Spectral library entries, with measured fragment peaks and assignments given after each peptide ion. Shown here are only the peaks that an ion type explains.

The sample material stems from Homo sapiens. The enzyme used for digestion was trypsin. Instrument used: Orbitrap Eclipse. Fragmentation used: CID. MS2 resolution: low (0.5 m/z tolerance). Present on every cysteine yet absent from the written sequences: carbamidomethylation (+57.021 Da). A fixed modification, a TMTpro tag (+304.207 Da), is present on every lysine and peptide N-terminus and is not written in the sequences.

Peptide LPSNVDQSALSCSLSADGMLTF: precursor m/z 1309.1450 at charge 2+
418.32	581	b1
815.53	410	b5
841.42	322	y8
842.42	176	y8 M+1
930.55	207	b6
1041.50	245	y10
1058.55	286	b7
1059.49	216	b7 M+1
1145.73	239	b8
1201.57	240	y11
1216.63	485	b9
1288.52	440	y12
1289.58	339	y12 M+1
1329.78	999	b10
1330.77	822	b10 M+1
1401.63	289	y13
1402.70	189	y13 M+1
1416.77	344	b11
1417.77	306	b11 M+1
1576.83	351	b12
1577.81	321	b12 M+1
1776.93	699	b14
1777.95	615	b14 M+1
1802.79	215	y17
1863.90	205	b15
1865.03	176	b15 M+1
1934.86	337	b16
1935.93	348	b16 M+1
ID confidence: confident, 99%

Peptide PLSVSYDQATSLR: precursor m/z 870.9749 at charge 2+
487.36	103	a2
515.40	257	b2
602.40	257	b3
658.40	88	y6-NH3
675.43	999	y6
676.42	134	y6 M+1
683.54	176	b4-H2O
701.46	246	b4
788.55	199	b5
790.46	122	y7
861.99	203	p-H2O²⁺
953.52	163	y8
1040.51	507	y9
1041.46	91	y9 M+1
1066.62	814	b7
1067.55	136	b7 M+1
1139.56	267	y10
1226.67	489	y11
1227.79	152	y11 M+1
1339.74	95	y12
1366.78	86	b10
1436.78	241	b11-NH3
ID confidence: confident, 99%